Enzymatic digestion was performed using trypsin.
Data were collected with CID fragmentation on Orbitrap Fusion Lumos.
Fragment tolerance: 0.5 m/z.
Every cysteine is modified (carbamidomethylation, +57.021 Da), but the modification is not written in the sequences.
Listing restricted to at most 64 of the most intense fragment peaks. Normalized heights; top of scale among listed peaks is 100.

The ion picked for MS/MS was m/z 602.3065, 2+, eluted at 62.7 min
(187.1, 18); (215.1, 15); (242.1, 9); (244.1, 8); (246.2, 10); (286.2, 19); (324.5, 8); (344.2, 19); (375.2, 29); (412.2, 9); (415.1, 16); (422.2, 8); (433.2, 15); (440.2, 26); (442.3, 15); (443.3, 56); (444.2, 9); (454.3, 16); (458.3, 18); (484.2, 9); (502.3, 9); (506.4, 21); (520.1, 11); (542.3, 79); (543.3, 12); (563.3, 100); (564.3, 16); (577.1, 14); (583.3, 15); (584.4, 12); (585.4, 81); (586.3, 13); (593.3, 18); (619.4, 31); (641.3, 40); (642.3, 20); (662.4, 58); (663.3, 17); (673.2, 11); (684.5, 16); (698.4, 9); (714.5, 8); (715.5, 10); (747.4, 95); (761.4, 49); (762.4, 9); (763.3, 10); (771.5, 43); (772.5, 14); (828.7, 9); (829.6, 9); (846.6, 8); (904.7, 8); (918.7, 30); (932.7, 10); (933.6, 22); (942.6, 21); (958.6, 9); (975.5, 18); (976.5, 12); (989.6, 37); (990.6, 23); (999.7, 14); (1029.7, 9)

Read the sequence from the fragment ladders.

Taking the precursor at m/z 602.3065 with its charge of 2+, we get a neutral mass of 1202.598 Da.

The y-ion series, read from the C-terminus, with a start of 19.018 (water plus a proton):
y2 246.2: +227.2 = maybe A + R, or K/Q + V, or L/I + N; order not shown
y3 375.2: +129.0 = E
y4 506.4: +131.2 = M
y5 563.3: +56.9 = G
y6 662.4: +99.1 = V
y7 761.4: +99.0 = V
y9 975.5: +214.1 = maybe D + V, or L/I + T; order not shown
From the last y ion to the intact peptide (MH+): 228.1 = maybe D + L/I, or E + V, or M + P, or N + N; order not shown

b fragments, read from the N-terminus, starting with one proton (1.007):
b ion 344.2: +343.2 = an unassigned stretch
b ion 443.3: +99.1 = V
b ion 542.3: +99.0 = V
b ion 641.3: +99.0 = V
b ion 698.4: +57.1 = G
b ion 1029.7: +331.3 = an unassigned stretch
What remains between the final b ion and the whole peptide (MH+, less water)? 155.9 = R

The complement of y 975.5 lies 115.1 from b 344.2: D
The complement of y 246.2 lies 71.3 from b 1029.7: A

These singly charged ions give only part of the sequence: (228.1 Da)DVVVGMEAR.

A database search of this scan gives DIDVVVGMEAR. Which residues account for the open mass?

228.1: DI, 228.111 by calculation
Calculated mass 1202.597 Da; observed 1202.598 Da.

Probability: 99%
Ion assignments: y2 (246.2) | b3 (344.2) | y3 (375.2) | b4 (443.3) | b4 isotope (444.2) | y4 (506.4) | b5 (542.3) | b5 isotope (543.3) | y5 (563.3) | y5 isotope (564.3) | prec-H2O 2+ (593.3) | b6 (641.3) | b6 isotope (642.3) | y6 (662.4) | y6 isotope (663.3) | b7 (698.4) | y7 (761.4) | y7 isotope (762.4) | y9 (975.5) | y9 isotope (976.5) | b10 (1029.7)